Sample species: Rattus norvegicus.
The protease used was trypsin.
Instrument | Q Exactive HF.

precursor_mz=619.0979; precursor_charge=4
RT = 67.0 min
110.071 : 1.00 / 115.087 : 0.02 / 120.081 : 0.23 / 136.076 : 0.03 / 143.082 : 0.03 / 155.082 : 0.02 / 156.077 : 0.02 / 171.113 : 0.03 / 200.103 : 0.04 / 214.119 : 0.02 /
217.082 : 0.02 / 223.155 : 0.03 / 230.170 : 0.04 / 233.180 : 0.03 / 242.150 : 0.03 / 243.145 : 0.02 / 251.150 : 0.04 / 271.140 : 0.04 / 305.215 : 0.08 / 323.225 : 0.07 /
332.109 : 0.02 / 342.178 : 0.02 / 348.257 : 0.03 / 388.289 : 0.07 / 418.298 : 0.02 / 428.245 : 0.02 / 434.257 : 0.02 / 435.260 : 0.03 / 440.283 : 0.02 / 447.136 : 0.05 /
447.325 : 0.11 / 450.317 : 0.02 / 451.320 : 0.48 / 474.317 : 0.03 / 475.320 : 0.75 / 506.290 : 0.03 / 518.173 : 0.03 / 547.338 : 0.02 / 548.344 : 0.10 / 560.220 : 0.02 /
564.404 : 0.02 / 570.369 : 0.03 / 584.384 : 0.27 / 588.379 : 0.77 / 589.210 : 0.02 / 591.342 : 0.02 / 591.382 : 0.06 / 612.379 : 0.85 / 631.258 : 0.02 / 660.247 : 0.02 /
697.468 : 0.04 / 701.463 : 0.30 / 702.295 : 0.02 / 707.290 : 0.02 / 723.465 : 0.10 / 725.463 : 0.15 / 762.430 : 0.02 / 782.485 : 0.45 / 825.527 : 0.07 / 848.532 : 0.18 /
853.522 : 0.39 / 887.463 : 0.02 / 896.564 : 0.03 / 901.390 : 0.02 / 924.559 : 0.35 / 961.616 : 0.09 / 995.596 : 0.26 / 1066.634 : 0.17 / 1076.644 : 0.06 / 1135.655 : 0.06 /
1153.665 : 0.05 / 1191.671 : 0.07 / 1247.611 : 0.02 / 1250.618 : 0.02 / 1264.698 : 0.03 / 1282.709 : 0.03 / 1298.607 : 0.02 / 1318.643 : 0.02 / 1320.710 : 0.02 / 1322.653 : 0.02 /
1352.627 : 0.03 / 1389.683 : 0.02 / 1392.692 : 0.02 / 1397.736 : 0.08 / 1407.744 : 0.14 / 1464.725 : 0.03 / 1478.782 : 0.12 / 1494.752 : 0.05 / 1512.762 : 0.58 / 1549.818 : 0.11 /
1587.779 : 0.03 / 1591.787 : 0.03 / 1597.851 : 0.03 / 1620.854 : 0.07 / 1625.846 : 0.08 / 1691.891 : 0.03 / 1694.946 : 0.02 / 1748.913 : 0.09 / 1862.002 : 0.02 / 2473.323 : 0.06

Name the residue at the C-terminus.
Lysine, symbol K.

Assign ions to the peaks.
110.071 is immonium H, 115.087 is AA-28 internal, 120.081 is immonium F, 143.082 is AA internal, 171.113 is LG internal, 200.103 is GAA internal, 214.119 is AAA internal, 217.082 is SE internal, 223.155 is LH-28 internal, 242.150 is LGA internal, 251.150 is LH internal, 271.140 is GAAA internal, 305.215 is intact tag, 332.109 is SED internal, 447.136 is SEDD internal, 447.325 is a2, 451.320 is y1, 475.320 is b2, 570.369 is y2-18, 584.384 is a3, 588.379 is y2, 612.379 is b3, 697.468 is a4, 701.463 is y3, 725.463 is b4, 782.485 is b5, 825.527 is a6, 848.532 is y4, 853.522 is b6, 896.564 is a7, 924.559 is b7, 961.616 is y5, 995.596 is b8, 1066.634 is b9, 1076.644 is y6, 1135.655 is b10-18, 1153.665 is b10, 1191.671 is y7, 1264.698 is b11-18, 1282.709 is b11, 1320.710 is y8, 1397.736 is b12, 1407.744 is y9, 1478.782 is y10, 1494.752 is b13-18, 1512.762 is b13, 1549.818 is y11, 1597.851 is a14, 1620.854 is y12, 1625.846 is b14, 1691.891 is y13, 1748.913 is y14, 1862.002 is y15

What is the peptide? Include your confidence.
[+304.2071]-GLHLGAAAASEDDLFLHK[+304.2071] (confident, 99%)

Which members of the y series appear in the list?
y1, y2, y3, y4, y5, y6, y7, y8, y9, y10, y11, y12, y13, y14 and y15.

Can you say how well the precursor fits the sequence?
By calculation the m/z is 619.0978, which means an error of +0.1 ppm.

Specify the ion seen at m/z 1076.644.
The m/z 1076.644 peak is y6, meaning the last 6 residues (DLFLHK), charge 1+.